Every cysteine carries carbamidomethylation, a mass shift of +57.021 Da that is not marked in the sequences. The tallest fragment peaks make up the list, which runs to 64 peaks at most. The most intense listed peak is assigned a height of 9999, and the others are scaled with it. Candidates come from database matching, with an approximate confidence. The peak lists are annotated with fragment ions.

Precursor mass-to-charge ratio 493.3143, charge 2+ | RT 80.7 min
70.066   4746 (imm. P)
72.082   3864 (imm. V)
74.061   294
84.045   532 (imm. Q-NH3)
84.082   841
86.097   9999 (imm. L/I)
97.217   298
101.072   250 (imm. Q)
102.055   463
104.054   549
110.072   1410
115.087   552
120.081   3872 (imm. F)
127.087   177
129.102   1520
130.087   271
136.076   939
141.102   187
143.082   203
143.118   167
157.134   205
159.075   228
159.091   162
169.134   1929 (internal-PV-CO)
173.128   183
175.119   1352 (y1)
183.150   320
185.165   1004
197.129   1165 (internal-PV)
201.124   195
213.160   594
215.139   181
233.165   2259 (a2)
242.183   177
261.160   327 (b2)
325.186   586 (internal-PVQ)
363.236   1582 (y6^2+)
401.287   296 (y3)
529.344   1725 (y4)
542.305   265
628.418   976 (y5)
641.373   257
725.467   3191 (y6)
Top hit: LFPVQLLR
Probability correct: 99%
PTMs: none; Bonds covered: 5 of 7; Source protein: FruA protein (fruA, Q1D7Q3); Location: 138-145; Stretches of unproven order: L1-F2

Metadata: The sample was obtained from Myxococcus xanthus DK 1622. Experimental condition: strain: DK1622 derivative. The protease used was trypsin. Note that the instrument was Q Exactive.